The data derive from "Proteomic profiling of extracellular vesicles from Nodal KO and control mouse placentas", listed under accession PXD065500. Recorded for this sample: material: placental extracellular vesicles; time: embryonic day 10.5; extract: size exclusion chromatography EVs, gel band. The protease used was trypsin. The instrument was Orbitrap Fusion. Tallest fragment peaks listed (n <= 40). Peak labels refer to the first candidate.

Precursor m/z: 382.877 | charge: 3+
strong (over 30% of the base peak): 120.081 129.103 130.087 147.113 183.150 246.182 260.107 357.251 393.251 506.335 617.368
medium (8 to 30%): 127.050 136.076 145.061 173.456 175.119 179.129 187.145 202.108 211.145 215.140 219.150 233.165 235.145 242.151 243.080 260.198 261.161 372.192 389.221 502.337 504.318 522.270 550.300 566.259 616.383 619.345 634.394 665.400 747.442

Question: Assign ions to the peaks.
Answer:
| m/z | ion |
|---|---|
| 147.113 | y1 +K |
| 260.198 | y2 +I |
| 357.251 | y3 +P |
| 179.129 | y3^2+ |
| 504.318 | y4 +F |
| 619.345 | y5 +D |
| 747.442 | y6 +K |
| 129.103 | y1-H2O |
| 130.087 | y1-NH3 |
| 145.061 | a2 |
| 120.081 | immonium F |

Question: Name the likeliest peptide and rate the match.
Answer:
1) DGNLKDFPIK (0.99)

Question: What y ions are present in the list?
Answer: y1, y2, y3, y4, y5 and y6.

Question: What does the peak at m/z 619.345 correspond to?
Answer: m/z 619.345 = y5; the last 5 residues (DFPIK), charge 1+.

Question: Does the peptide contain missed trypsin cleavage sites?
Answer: No cut occurred after K5, so the count is 1.

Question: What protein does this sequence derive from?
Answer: Protein-arginine deiminase type-2 (Padi2, Q08642), residues 382 to 391.